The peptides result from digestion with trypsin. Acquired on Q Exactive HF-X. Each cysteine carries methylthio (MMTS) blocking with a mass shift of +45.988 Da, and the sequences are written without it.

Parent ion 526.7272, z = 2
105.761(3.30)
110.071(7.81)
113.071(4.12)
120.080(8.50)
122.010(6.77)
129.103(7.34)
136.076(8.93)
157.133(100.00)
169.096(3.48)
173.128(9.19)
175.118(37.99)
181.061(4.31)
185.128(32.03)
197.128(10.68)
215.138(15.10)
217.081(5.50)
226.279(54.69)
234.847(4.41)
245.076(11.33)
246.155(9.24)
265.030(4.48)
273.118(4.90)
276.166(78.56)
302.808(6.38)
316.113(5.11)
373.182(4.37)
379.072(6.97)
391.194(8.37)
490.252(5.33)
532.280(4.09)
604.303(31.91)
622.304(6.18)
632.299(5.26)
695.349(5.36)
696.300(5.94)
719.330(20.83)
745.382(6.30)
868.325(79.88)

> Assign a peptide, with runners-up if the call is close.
{"ALCDNVDTR": "high"}

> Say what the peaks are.
- y1, 175.118
- y2, 276.166
- y3, 391.194
- y5, 604.303
- y6, 719.330
- y7, 868.325
- b2, 185.128
- y3-H2O, 373.182
- b3-H2O, 316.113
- a2, 157.133
- internal DT, 217.081
- internal CD, 265.030
- internal CDN, 379.072